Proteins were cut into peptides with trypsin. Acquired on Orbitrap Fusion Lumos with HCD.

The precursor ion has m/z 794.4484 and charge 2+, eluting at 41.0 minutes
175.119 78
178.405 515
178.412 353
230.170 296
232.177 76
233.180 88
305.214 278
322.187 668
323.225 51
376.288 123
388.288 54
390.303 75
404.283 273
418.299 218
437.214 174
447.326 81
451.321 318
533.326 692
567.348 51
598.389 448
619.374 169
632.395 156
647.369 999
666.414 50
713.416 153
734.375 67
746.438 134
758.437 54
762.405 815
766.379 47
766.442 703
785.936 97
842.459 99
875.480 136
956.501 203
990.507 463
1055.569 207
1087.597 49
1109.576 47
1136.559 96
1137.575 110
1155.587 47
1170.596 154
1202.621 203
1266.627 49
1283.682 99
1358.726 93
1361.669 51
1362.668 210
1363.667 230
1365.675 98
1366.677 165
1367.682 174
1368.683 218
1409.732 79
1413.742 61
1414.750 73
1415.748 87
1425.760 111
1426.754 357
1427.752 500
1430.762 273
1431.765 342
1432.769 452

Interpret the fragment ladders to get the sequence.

Precursor neutral mass is 1586.882 Da (m/z 794.4484, charge state 2+).

Here is the y series, read from the C-terminus and starting from water plus a proton (19.018):
y1 451.321: +432.303 = K(+304.21)
y2 598.389: +147.068 = F
y3 713.416: +115.027 = D
y4 842.459: +129.043 = E
y5 956.501: +114.042 = N
y6 1055.569: +99.068 = V
y7 1170.596: +115.027 = D
Intact peptide (MH+) less the final y ion: 417.29 = L/I with the terminal +304.21

Reading the b ions from the N-terminus, with a proton (1.007) as the start:
b1 418.299: +417.292 = L/I with the terminal +304.21
b2 533.326: +115.027 = D
b3 632.395: +99.069 = V
b4 746.438: +114.043 = N
b5 875.480: +129.042 = E
b6 990.507: +115.027 = D
b7 1137.575: +147.068 = F
MH+ less water exceeds the last b ion by 432.30, corresponding to K(+304.21)

The sequence assigned to this spectrum is [TMTpro]-LDVNEDFK[TMTpro], and its computed mass is 1586.880 Da. The mass differences alone cannot distinguish L from I.

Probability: 0.99
Fragment assignments: intact tag (305.214), a1 (390.303), b1 (418.299), y1 (451.321), b2 (533.326), y2 (598.389), b3 (632.395), y3 (713.416), b4 (746.438), precursor-NH3^2+ (785.936), y4 (842.459), b5 (875.480), y5 (956.501), b6 (990.507), y6 (1055.569), a7 (1109.576), b7 (1137.575), y7 (1170.596)